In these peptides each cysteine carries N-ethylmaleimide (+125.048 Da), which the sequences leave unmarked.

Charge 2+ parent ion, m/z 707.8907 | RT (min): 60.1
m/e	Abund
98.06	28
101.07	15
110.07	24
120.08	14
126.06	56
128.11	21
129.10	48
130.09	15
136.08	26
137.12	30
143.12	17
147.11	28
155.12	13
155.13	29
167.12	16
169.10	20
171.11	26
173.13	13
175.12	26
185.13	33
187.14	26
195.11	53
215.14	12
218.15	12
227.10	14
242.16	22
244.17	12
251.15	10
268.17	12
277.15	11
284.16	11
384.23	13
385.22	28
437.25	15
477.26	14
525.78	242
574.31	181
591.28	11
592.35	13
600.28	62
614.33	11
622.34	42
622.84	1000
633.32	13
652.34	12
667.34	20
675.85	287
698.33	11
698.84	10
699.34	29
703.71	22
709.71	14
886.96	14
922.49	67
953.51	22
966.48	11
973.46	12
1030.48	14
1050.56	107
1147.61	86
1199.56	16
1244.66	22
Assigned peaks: 155.13 (y1); 242.16 (y2); 384.23 (y4); 614.33 (y6); 953.51 (y9); 477.26 (y9(2+)); 1050.56 (y10); 525.78 (y10(2+)); 1147.61 (y11); 574.31 (y11(2+)); 1244.66 (y12); 622.84 (y12(2+)); 171.11 (b2); 268.17 (b3); 137.12 (y1-H2O); 143.12 (a2); 167.12 (internal-PP-CO); 169.10 (internal-AP); 195.11 (internal-PP)
Candidate: VAPPPPLETEAASK(+8.01) (confidence 0.99)
Calculated monoisotopic mass: 1413.7595 Da
Explained intensity: 62%
Bonds covered: 8 of 13
From protein: LD23647p (Dmel\CG5787, Q9VK59)
Protein positions: 653-666
Organism: Drosophila melanogaster
Order not shown by the fragments: V1-A2, P6-E8, T9-E10

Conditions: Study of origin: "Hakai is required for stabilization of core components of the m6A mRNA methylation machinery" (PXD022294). Sampled organism(s): Drosophila melanogaster. Sample conditions: strain: S2R+; material: cells; silac mix: Hakai knockdown (heavy) vs lacZ control knockdown (light), forward. The digesting enzyme was trypsin. Recorded with HCD fragmentation (instrument: Q Exactive Plus).